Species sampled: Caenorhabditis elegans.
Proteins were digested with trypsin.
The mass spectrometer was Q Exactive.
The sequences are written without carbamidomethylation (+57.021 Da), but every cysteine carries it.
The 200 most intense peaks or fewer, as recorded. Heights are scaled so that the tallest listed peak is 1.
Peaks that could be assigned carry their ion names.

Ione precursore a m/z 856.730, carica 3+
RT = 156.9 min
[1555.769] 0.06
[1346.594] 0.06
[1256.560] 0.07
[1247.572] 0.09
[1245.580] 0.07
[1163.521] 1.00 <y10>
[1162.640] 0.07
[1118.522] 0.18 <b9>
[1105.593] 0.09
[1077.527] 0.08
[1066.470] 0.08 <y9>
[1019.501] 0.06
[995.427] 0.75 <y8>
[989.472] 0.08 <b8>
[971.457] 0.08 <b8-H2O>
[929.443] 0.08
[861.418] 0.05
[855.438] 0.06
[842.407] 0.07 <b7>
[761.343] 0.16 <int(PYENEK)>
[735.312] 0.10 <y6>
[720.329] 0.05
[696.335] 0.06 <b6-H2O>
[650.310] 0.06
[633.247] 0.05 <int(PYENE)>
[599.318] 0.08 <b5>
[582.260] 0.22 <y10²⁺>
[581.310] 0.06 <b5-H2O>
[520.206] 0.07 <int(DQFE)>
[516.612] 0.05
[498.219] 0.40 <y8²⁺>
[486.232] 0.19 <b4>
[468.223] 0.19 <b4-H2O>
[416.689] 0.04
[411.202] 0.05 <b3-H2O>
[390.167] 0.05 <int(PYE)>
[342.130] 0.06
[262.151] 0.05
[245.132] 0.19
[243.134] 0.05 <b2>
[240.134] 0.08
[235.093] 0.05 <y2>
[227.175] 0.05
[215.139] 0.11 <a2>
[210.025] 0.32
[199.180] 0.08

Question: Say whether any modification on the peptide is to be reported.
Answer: None to report.

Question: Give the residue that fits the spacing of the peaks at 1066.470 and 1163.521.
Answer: The residue matching the gap of 97.051 is proline (P), residue mass 97.053.

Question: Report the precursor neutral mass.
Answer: 2567.168 Da = 3 × (m/z − 1.00728).

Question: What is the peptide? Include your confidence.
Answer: EIWGIDQFESSLPAPYENEKSE
Certainty: 99%

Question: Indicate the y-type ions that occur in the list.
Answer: y2, y6, y8, y9 and y10.

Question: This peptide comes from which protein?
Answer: Alpha-1,4 glucan phosphorylase (pygl-1, Q9N5U1), residues 861 to 882.

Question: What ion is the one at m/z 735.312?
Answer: m/z 735.312, ion y6, the last 6 residues (ENEKSE), charge 1+.